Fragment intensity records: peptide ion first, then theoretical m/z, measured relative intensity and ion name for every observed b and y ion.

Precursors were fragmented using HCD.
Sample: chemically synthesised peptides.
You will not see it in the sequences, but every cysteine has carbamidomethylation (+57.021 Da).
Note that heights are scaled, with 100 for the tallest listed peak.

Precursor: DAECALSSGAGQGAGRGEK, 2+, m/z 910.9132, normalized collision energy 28
147.113 (6) <y1>,
187.071 (4) <b2>,
316.114 (10) <b3>,
333.177 (4) <y3>,
476.145 (10) <b4>,
489.278 (2) <y4>,
546.299 (10) <y5>,
547.182 (33) <b5>,
581.284 (6) <y13^2>,
617.337 (2) <y6>,
637.826 (8) <y14^2>,
660.266 (18) <b6>,
673.345 (14) <y15^2>,
674.358 (16) <y7>,
744.828 (4) <b16^2>,
747.298 (8) <b7>,
753.360 (37) <y16^2>,
802.417 (4) <y8>,
817.881 (20) <y17^2>,
837.860 (4) <b18^2>,
853.400 (43) <y18^2>,
859.438 (27) <y9>,
930.475 (12) <y10>,
962.388 (4) <b10>,
987.497 (35) <y11>,
1074.529 (45) <y12>,
1161.561 (100) <y13>,
1274.645 (43) <y14>,
1345.682 (20) <y15>,
1488.650 (6) <b16>,
1505.713 (10) <y16>,
1674.714 (4) <b18>

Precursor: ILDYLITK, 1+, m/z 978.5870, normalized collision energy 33
147.113 (6) <y1>,
227.175 (22) <b2>,
248.160 (22) <y2>,
342.202 (64) <b3>,
361.245 (29) <y3>,
474.329 (18) <y4>,
505.266 (100) <b4>,
618.350 (54) <b5>,
637.392 (20) <y5>,
731.434 (7) <b6>,
752.419 (9) <y6>,
865.503 (3) <y7>

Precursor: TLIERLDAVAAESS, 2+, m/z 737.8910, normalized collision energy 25
106.050 (8) <y1>,
193.082 (49) <y2>,
215.139 (17) <b2>,
322.124 (20) <y3>,
328.223 (3) <b3>,
393.162 (15) <y4>,
456.761 (9) <b8^2>,
457.266 (3) <b4>,
464.199 (30) <y5>,
506.295 (28) <b9^2>,
541.814 (77) <b10^2>,
563.267 (6) <y6>,
577.332 (49) <b11^2>,
613.367 (4) <b5>,
634.304 (3) <y7>,
641.854 (28) <b12^2>,
685.370 (17) <b13^2>,
726.451 (5) <b6>,
841.478 (13) <b7>,
912.515 (26) <b8>,
1011.583 (100) <b9>,
1018.516 (1) <y10>,
1082.620 (63) <b10>,
1147.559 (3) <y11>,
1153.658 (48) <b11>,
1260.643 (6) <y12>,
1282.700 (38) <b12>

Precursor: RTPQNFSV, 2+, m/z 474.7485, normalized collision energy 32
118.086 (23) <y1>,
205.118 (37) <y2>,
242.137 (9) <b4^2>,
258.156 (21) <b2>,
299.159 (9) <b5^2>,
352.187 (2) <y3>,
372.693 (5) <b6^2>,
416.209 (3) <b7^2>,
483.267 (44) <b4>,
597.310 (100) <b5>,
744.379 (31) <b6>,
831.411 (16) <b7>

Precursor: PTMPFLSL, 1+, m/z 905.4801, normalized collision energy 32
199.108 (28) <b2>,
330.148 (39) <b3>,
332.218 (18) <y3>,
574.269 (32) <b5>,
576.339 (100) <y5>,
687.353 (21) <b6>,
707.380 (24) <y6>

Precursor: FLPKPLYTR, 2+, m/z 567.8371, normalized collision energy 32
175.119 (3) <y1>,
261.160 (9) <b2>,
325.187 (9) <y5^2>,
389.235 (7) <y6^2>,
437.761 (36) <y7^2>,
439.230 (2) <y3>,
494.303 (6) <y8^2>,
552.314 (2) <y4>,
649.367 (100) <y5>,
777.462 (6) <y6>,
874.515 (58) <y7>

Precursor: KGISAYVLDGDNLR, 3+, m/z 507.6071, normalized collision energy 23
175.119 (3) <y1>,
287.651 (3) <y5^2>,
288.203 (2) <y2>,
299.208 (2) <b3>,
310.674 (3) <b6^2>,
345.164 (11) <y6^2>,
360.208 (12) <b7^2>,
401.706 (28) <y7^2>,
402.246 (5) <y3>,
416.750 (6) <b8^2>,
451.241 (2) <y8^2>,
457.277 (10) <b5>,
474.263 (2) <b9^2>,
517.273 (8) <y4>,
574.294 (49) <y5>,
620.340 (67) <b6>,
689.321 (94) <y6>,
719.409 (100) <b7>,
802.405 (29) <y7>,
832.493 (8) <b8>,
901.474 (1) <y8>